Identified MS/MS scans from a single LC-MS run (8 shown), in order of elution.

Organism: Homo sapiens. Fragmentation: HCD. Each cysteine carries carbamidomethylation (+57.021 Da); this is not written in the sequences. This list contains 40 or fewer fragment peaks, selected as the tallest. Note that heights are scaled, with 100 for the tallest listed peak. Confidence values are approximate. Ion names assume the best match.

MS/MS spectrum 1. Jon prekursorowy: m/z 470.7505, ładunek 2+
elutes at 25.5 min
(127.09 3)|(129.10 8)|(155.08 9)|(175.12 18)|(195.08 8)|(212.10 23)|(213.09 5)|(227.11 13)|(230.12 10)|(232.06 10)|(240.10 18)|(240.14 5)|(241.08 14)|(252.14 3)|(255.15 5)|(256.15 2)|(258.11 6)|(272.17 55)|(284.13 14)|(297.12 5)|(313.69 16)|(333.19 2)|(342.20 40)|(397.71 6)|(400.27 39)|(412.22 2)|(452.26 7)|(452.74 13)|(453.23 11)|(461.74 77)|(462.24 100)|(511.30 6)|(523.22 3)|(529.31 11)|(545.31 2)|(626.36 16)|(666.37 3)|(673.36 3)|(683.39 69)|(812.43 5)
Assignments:
* 175.12 = y1
* 272.17 = y2
* 400.27 = y3
* 529.31 = y4
* 626.36 = y5
* 313.69 = y5 2+
* 683.39 = y6
* 342.20 = y6 2+
* 812.43 = y7
* 258.11 = b2
* 255.15 = y2-NH3
* 511.30 = y4-H2O
* 256.15 = y4-H2O 2+
* 666.37 = y6-NH3
* 333.19 = y6-H2O 2+
* 397.71 = y7-H2O 2+
* 240.10 = b2-H2O
* 241.08 = b2-NH3
* 297.12 = b3-H2O
* 523.22 = b5-H2O
* 230.12 = a2
* 461.74 = precursor-H2O 2+
* 462.24 = precursor-NH3 2+
* 127.09 = int. GP-CO
* 155.08 = int. GP
* 227.11 = int. PE
* 284.13 = int. EGP
* 412.22 = int. GPEK
Rank 1: QEGPEKPR (very high)
Theoretical neutral mass: 939.4774 Da
Matched intensity: 85%
Species: Homo sapiens

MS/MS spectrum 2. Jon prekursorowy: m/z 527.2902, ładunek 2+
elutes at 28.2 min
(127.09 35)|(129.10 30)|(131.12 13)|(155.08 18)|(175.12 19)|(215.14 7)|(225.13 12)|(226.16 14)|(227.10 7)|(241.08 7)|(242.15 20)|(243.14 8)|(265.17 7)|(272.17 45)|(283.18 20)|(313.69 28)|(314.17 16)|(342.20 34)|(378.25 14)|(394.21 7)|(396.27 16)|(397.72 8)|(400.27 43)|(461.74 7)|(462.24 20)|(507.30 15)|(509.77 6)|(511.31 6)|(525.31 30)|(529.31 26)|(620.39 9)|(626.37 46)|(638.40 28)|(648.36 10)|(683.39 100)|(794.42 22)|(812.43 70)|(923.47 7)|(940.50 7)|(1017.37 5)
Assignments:
* 175.12 = y1
* 272.17 = y2
* 400.27 = y3
* 529.31 = y4
* 626.37 = y5
* 313.69 = y5 2+
* 683.39 = y6
* 342.20 = y6 2+
* 812.43 = y7
* 940.50 = y8
* 242.15 = b2
* 511.31 = y4-H2O
* 794.42 = y7-H2O
* 397.72 = y7-H2O 2+
* 923.47 = y8-NH3
* 461.74 = y8-H2O 2+
* 462.24 = y8-NH3 2+
* 225.13 = b2-NH3
* 127.09 = int. GP-CO
* 155.08 = int. GP
* 226.16 = int. KP
* 227.10 = int. PE
Rank 1: LQEGPEKPR (very high)
Theoretical neutral mass: 1052.5615 Da
Matched intensity: 71%
Species: Homo sapiens

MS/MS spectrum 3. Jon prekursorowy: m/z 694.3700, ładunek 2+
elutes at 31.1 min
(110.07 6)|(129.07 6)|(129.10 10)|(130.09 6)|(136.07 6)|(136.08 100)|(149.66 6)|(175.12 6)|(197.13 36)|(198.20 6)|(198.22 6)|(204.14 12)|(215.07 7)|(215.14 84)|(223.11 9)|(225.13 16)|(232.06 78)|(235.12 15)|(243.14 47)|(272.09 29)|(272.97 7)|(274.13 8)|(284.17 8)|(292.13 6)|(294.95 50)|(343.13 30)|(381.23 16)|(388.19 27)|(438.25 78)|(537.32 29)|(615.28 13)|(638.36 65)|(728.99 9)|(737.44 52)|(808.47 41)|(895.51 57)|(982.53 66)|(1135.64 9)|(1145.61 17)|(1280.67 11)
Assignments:
* 284.17 = y2
* 381.23 = y3
* 438.25 = y4
* 537.32 = y5
* 638.36 = y6
* 737.44 = y7
* 808.47 = y8
* 895.51 = y9
* 982.53 = y10
* 1145.61 = y11
* 243.14 = b2
* 129.10 = y1-H2O
* 130.09 = y1-NH3
* 225.13 = b2-H2O
* 388.19 = b3-H2O
* 215.14 = a2
* 235.12 = int. PH
* 110.07 = H immonium
* 136.08 = Y immonium
Rank 1: ELYSSAVTVGPHK (very high)
Theoretical neutral mass: 1386.7143 Da
Matched intensity: 68%
Species: Homo sapiens

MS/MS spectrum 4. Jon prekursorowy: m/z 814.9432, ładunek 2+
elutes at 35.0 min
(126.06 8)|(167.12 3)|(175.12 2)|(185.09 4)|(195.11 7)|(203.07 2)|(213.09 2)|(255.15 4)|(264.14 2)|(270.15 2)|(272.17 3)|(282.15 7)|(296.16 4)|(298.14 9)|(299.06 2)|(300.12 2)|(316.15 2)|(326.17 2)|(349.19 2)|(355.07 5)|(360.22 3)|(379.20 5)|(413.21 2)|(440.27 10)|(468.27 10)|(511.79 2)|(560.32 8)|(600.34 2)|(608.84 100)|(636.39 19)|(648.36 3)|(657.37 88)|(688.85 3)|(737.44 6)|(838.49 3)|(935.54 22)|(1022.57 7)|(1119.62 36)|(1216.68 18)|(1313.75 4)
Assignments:
* 175.12 = y1
* 272.17 = y2
* 440.27 = y4
* 636.39 = y6
* 737.44 = y7
* 838.49 = y8
* 935.54 = y9
* 468.27 = y9 2+
* 1022.57 = y10
* 511.79 = y10 2+
* 1119.62 = y11
* 560.32 = y11 2+
* 1216.68 = y12
* 608.84 = y12 2+
* 657.37 = y13 2+
* 203.07 = b2
* 316.15 = b3
* 413.21 = b4
* 255.15 = y2-NH3
* 648.36 = y13-H2O 2+
* 298.14 = b3-H2O
* 167.12 = int. PP-CO
* 185.09 = int. PS
* 195.11 = int. PP
* 264.14 = int. PPS-H2O
* 282.15 = int. PPS
* 379.20 = int. PPPS
Rank 1: DSLPPPSPTTPVPAPR (very high)
Theoretical neutral mass: 1627.8570 Da
Matched intensity: 90%
Species: Homo sapiens

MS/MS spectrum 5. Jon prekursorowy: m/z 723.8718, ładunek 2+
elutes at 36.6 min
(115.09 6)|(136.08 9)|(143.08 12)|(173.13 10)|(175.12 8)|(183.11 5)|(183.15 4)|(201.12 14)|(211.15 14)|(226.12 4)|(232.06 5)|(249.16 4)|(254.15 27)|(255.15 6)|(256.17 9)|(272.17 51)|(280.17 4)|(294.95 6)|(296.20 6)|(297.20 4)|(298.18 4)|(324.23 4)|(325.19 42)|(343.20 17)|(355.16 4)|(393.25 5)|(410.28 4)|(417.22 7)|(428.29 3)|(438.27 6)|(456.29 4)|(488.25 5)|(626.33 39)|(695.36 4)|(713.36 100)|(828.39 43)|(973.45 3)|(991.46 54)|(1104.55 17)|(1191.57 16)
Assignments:
* 175.12 = y1
* 272.17 = y2
* 626.33 = y5
* 713.36 = y6
* 828.39 = y7
* 991.46 = y8
* 1104.55 = y9
* 1191.57 = y10
* 143.08 = b2
* 256.17 = b3
* 343.20 = b4
* 456.29 = b5
* 695.36 = y6-H2O
* 973.45 = y8-H2O
* 325.19 = b4-H2O
* 438.27 = b5-H2O
* 115.09 = a2
* 428.29 = a5
* 173.13 = int. LS-CO
* 183.11 = int. LS-H2O
* 201.12 = int. LS
* 226.12 = int. PQ
* 355.16 = int. PQE
* 136.08 = Y immonium
Rank 1: AALSLYDSPQEPR (very high)
Theoretical neutral mass: 1445.7151 Da
Matched intensity: 82%
Species: Homo sapiens

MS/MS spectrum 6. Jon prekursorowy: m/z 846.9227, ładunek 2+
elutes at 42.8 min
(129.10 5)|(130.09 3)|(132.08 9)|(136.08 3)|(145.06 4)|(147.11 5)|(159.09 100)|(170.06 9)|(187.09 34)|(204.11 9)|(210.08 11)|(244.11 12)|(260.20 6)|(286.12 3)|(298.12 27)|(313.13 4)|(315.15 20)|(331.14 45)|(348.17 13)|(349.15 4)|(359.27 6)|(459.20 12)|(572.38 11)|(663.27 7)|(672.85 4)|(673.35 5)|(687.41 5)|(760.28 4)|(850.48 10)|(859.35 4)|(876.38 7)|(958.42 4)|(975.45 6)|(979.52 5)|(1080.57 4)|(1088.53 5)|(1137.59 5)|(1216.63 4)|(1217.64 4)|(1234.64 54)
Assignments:
* 147.11 = y1
* 260.20 = y2
* 359.27 = y3
* 572.38 = y5
* 687.41 = y6
* 850.48 = y7
* 979.52 = y8
* 1080.57 = y9
* 1137.59 = y10
* 1234.64 = y11
* 145.06 = b2
* 331.14 = b3
* 459.20 = b4
* 129.10 = y1-H2O
* 130.09 = y1-NH3
* 1216.63 = y11-H2O
* 672.85 = y12-H2O 2+
* 313.13 = b3-H2O
* 244.11 = int. GW
* 315.15 = int. WQ
* 663.27 = int. PGTEYD
* 136.08 = Y immonium
* 159.09 = W immonium
* 673.35 = y12-H2O 2+ iso1
* 1217.64 = y11-H2O iso1
Rank 1: SGWQPGTEYDNVVLK (very high)
Theoretical neutral mass: 1691.8155 Da
Matched intensity: 70%
Species: Homo sapiens

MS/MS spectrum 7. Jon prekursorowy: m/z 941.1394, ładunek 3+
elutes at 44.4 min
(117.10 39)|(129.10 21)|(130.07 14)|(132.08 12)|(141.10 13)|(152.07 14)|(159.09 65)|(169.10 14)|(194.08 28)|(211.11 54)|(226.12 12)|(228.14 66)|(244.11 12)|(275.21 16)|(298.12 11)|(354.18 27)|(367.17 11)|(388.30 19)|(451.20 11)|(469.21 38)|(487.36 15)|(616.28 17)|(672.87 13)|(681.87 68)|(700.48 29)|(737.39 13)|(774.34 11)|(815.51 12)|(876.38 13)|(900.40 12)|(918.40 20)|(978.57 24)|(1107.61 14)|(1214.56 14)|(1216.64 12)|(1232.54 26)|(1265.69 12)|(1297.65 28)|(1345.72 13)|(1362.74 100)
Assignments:
* 275.21 = y2
* 388.30 = y3
* 487.36 = y4
* 700.48 = y6
* 815.51 = y7
* 978.57 = y8
* 1107.61 = y9
* 1265.69 = y11
* 1362.74 = y12
* 681.87 = y12 2+
* 1297.65 = y24 2+
* 228.14 = b2
* 129.10 = y1-H2O
* 672.87 = y12-H2O 2+
* 737.39 = y13-NH3 2+
* 211.11 = b2-NH3
* 141.10 = int. PA-CO
* 169.10 = int. PA
* 226.12 = int. QP
* 244.11 = int. GW
* 354.18 = int. QPAG
* 469.21 = int. PAGQD
* 616.28 = int. PAGQDF
* 159.09 = W immonium
Rank 1: VQPAGQDFSASGWQPGTEYDNVVLKK (high)
Theoretical neutral mass: 2820.3719 Da
Matched intensity: 73%
Species: Homo sapiens

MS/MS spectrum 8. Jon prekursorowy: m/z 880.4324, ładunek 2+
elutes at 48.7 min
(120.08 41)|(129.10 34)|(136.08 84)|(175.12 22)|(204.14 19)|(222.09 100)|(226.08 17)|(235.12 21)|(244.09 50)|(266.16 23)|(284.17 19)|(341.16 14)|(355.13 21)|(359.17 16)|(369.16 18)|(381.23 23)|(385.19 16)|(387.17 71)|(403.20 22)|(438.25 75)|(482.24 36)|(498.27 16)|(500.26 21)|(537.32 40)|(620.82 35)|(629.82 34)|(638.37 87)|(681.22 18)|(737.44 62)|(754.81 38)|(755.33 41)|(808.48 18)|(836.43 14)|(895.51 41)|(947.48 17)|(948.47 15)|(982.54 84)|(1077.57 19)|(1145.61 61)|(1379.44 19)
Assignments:
* 284.17 = y2
* 381.23 = y3
* 438.25 = y4
* 537.32 = y5
* 638.37 = y6
* 737.44 = y7
* 808.48 = y8
* 895.51 = y9
* 982.54 = y10
* 1145.61 = y11
* 129.10 = y1-H2O
* 266.16 = y2-H2O
* 355.13 = b3-H2O
* 226.08 = int. EN-H2O
* 235.12 = int. PH
* 244.09 = int. EN
* 136.08 = Y immonium
Rank 1: EENELYSSAVTVGPHK (high); alternatively ENEELYSSAVTVGPHK (very low)
The peaks leave doubt about the order of one residue pair.
Theoretical neutral mass: 1758.8424 Da
Matched intensity: 53%
Species: Homo sapiens